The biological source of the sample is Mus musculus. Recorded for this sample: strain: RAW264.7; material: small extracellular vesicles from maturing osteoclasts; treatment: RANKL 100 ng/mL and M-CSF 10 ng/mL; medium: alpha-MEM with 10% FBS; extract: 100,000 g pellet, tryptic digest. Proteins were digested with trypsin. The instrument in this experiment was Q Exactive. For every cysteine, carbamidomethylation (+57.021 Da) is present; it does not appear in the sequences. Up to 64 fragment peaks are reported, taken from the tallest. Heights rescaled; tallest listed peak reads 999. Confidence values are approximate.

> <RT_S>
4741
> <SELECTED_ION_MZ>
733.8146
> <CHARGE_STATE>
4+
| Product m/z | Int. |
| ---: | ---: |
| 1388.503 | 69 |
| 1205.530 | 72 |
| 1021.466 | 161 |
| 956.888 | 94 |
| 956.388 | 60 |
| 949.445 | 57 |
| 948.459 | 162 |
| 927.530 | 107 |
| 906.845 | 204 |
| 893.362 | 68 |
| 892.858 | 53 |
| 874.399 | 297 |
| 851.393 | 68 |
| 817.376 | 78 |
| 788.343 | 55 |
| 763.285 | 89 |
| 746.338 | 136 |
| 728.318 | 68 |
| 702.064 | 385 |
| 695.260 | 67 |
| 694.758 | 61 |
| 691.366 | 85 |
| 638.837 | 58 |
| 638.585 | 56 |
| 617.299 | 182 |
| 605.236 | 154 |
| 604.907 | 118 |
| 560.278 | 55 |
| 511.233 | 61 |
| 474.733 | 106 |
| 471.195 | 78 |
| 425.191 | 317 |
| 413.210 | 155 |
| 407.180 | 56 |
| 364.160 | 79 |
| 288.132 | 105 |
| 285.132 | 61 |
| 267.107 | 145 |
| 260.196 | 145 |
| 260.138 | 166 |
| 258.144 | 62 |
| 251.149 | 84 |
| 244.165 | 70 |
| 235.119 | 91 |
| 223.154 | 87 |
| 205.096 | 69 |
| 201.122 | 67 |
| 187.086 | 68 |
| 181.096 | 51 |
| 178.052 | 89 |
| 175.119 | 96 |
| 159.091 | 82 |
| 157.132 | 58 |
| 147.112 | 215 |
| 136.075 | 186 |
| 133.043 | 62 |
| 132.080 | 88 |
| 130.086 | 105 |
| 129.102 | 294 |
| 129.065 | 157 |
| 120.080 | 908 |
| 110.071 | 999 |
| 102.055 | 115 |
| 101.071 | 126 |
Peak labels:
* 147.112 = y1
* 413.210 = y3
* 560.278 = y4
* 617.299 = y5
* 746.338 = y6
* 817.376 = y7
* 874.399 = y8
* 1021.466 = y9
* 511.233 = y9^2
* 288.132 = b2
* 425.191 = b3
* 788.343 = b6
* 906.845 = b14^2
* 604.907 = b14^3
* 956.388 = b15^2
* 129.102 = y1-H2O
* 130.086 = y1-NH3
* 258.144 = y2-H2O
* 407.180 = b3-H2O
* 260.138 = a2
* 101.071 = int GA-CO
* 129.065 = int GA
* 205.096 = int FG
* 235.119 = int HP
* 267.107 = int EH
* 285.132 = int HF
* 364.160 = int HPE
* 471.195 = int EGFH
* 102.055 = imm. E
* 110.071 = imm. H
* 120.080 = imm. F
* 133.043 = imm. C(cam)
* 159.091 = imm. W
* 605.236 = b14^3+i
* 956.888 = b15^2+i
Likeliest peptide: TWHPEHFFCSHCGEVFGAEGFHEK
Confidence in the match: 99%
Competing matches: none close
Molecular formula: C133H174N36O37S2; Theoretical neutral mass: 2931.2282 Da; Error: +0.4 ppm; Source protein: Leupaxin (Lpxn, Q99N69); Position in protein: 229-252; Organism: Mus musculus; Measured neutral mass: 2931.229 Da; Order not shown by the fragments: T1-W2, P4-H6, F7-E14, H22-E23